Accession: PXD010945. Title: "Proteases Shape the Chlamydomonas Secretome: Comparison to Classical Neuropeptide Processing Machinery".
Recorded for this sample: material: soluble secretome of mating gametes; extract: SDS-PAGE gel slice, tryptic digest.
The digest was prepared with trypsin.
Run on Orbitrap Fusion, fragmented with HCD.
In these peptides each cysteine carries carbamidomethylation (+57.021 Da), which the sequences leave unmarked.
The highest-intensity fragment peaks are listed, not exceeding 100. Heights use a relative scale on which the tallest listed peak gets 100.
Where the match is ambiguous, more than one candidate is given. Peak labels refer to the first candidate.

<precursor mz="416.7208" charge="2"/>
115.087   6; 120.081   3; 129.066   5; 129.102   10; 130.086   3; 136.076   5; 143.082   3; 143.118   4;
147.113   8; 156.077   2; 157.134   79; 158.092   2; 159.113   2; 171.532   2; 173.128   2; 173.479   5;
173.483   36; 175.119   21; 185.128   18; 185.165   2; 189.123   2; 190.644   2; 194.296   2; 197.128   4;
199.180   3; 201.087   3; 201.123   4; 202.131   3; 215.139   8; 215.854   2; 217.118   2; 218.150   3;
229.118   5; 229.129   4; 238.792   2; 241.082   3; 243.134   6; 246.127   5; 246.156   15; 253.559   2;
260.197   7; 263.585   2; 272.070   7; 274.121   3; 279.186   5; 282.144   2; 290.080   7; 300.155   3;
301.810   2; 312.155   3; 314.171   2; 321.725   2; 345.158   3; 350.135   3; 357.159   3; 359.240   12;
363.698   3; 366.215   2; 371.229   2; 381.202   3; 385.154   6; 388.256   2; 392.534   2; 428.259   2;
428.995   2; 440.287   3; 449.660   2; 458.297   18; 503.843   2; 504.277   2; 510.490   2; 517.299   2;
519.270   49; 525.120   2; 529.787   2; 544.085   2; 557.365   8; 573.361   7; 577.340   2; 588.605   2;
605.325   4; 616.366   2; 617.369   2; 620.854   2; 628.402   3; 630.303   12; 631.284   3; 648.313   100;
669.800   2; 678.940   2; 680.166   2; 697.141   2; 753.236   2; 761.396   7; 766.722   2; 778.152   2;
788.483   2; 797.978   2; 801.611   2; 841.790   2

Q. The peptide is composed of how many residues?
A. 7 amino acid residues.

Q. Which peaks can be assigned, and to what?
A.
648.313 y5
157.134 a2
519.270 y4
175.119 y1
185.128 b2
246.156 y2
359.240 y3
630.303 y5-H2O
215.139 int(LE-CO)
761.396 y6
272.070 int(EC-H2O)
290.080 int(EC)
243.134 int(LE)
246.127 int(CL-CO)
229.129 y2-NH3
274.121 int(CL)
381.202 y6^2
631.284 y5-NH3
345.158 int(CLA)
314.171 b3
158.092 y1-NH3

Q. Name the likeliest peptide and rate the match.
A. ALECLAR, confident, 99%

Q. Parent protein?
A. Uncharacterized protein (CHLRE_16g680700v5, A8J3W1), residues 147 to 153.

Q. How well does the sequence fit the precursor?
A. The calculated value is m/z 416.7209, and the resulting error is -0.3 ppm.

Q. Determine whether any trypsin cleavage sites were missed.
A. The peptide contains none.